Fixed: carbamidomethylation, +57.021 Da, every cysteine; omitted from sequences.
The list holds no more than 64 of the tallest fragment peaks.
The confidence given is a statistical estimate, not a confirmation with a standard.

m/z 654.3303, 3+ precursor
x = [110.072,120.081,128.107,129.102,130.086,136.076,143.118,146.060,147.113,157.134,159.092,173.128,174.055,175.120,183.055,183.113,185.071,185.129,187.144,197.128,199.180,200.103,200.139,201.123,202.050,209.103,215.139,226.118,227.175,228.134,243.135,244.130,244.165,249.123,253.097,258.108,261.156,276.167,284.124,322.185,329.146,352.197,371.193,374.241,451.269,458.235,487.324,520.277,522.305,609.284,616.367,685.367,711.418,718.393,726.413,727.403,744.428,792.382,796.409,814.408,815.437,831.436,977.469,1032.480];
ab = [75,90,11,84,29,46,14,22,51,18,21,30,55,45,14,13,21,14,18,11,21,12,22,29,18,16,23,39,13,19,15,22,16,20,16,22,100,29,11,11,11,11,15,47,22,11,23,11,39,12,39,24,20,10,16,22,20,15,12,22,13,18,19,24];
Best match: VTLHAYEW(+31.99)NAQEIINK
How sure: strong
Modified residues: dioxidation on W8; Calculated mass: 1959.9690 Da; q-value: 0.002; Order not fixed by the main ion series: V1-T2, L3-H4, N9-A10
Ions assigned: y1 = 147.11, y2 = 261.16, y3 = 374.24, y4 = 487.32, y4^2 = 244.17, y5 = 616.37, y6 = 744.43, b2 = 201.12, b4 = 451.27, b5 = 522.31, b6 = 685.37, b7 = 814.41, b8 = 1032.48, b10^2 = 609.28, y1-H2O = 129.10, y1-NH3 = 130.09, y2-NH3 = 244.13, y6-H2O = 726.41, y6-NH3 = 727.40, b2-H2O = 183.11, a2 = 173.13, TL-CO internal = 187.14, TL-H2O internal = 197.13, II-CO internal = 199.18, AQ internal = 200.10, IN-CO internal = 200.14, HA internal = 209.10, TL internal = 215.14, II internal = 227.18, IN internal = 228.13, EI internal = 243.14, QE internal = 258.11, LHA internal = 322.19, AQE internal = 329.15, TLH internal = 352.20, QEI internal = 371.19, Imm-H = 110.07, Imm-Y = 136.08, Imm-W = 159.09

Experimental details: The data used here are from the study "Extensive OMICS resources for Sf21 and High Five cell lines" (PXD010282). Species listed for the study: Spodoptera frugiperda and Trichoplusia ni. Sample conditions: strain: Sf21; material: cells; extract: tryptic peptides, high pH reversed-phase prefractionated; method: MaxQuant Andromeda peak list, HCD FTMS. Digestion: trypsin. The software merged each recognised isotope cluster into one peak at charge 1.